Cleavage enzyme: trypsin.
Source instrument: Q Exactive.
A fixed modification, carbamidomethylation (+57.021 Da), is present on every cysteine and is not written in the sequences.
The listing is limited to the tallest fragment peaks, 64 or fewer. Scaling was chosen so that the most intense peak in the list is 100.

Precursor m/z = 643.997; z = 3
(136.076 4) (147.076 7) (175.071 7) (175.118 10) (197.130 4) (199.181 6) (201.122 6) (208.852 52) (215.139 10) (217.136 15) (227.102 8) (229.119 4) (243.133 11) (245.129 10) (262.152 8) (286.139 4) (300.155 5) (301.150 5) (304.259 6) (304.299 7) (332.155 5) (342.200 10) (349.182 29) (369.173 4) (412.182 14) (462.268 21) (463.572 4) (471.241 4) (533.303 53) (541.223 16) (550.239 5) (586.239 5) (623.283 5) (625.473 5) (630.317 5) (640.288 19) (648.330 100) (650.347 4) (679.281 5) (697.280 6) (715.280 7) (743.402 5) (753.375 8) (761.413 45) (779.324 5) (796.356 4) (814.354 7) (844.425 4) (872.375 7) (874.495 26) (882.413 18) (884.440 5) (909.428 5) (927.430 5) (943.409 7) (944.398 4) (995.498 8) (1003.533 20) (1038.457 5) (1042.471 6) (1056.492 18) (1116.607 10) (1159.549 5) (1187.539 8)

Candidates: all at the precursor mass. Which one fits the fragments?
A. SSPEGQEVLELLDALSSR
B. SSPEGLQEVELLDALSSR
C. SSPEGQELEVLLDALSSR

A. Looking at matched b and y ions, we get 16 for A, 12 for B and 12 for C.

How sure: 99%
Peak identities:
  147.076 a_2
  175.071 b_2
  175.118 y_1
  201.122 internal-LS
  215.139 internal-LE-CO
  227.102 internal-PE
  229.119 internal-EV
  243.133 internal-LE
  245.129 y_2-NH3
  262.152 y_2
  300.155 internal-LDA
  332.155 y_3-NH3
  342.200 internal-EVL
  349.182 y_3
  412.182 internal-PEGQ
  462.268 y_4
  471.241 internal-EVLE
  533.303 y_5
  541.223 internal-PEGQE
  586.239 b_6
  630.317 y_6-H2O
  640.288 internal-PEGQEV
  648.330 y_6
  697.280 b_7-H2O
  715.280 b_7
  743.402 y_7-H2O
  761.413 y_7
  796.356 b_8-H2O
  814.354 b_8
  874.495 y_8
  909.428 b_9-H2O
  927.430 b_9
  1003.533 y_9
  1038.457 b_10-H2O
  1056.492 b_10
  1116.607 y_10